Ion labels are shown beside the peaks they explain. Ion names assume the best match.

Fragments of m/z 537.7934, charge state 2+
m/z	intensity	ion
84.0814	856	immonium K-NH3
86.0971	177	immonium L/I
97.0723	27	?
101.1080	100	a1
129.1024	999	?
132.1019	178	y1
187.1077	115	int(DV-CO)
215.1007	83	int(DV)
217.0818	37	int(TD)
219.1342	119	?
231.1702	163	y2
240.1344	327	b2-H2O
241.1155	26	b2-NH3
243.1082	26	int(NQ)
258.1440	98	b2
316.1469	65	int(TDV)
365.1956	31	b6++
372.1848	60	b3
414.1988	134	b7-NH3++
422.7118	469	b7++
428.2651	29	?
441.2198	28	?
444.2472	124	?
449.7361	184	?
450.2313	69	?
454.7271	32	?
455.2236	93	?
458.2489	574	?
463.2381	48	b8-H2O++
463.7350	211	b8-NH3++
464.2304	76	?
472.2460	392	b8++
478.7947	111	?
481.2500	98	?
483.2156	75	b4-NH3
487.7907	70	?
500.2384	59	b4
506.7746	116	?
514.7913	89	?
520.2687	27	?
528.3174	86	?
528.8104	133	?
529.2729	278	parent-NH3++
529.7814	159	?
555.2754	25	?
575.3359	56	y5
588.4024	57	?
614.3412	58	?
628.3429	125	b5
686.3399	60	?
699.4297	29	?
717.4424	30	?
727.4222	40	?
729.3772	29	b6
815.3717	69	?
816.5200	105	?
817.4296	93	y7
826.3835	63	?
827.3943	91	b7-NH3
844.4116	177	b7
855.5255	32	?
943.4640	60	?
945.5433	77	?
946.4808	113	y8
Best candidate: KENQKTDVL
Probability correct: 99%
Other possibilities: n/a
Elemental formula: C45H79N13O17 | Monoisotopic mass: 1073.5717 Da | Precursor mass error: +0.5 ppm | Share of listed intensity explained: 54% | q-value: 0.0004 | From protein: BCL-6 corepressor (BCOR, Q6W2J9) | Observed mass: 1073.572 Da

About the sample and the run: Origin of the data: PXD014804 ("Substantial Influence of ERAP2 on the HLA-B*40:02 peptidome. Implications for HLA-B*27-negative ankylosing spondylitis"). Source organism: Homo sapiens. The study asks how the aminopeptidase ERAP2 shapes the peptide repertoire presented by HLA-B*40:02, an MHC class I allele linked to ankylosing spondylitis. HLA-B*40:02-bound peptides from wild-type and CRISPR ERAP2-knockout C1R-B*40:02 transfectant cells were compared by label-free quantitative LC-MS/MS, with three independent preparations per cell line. Recorded for this sample: strain: HMy2.C1R transfected with HLA-B*40:02; material: B lymphoblastoid cells; extract: HLA class I-bound peptides (W6/32 immunoaffinity, acid elution). The peptides went into the measurement without being digested by a protease. The instrument in this experiment was Q Exactive; ions were fragmented by HCD.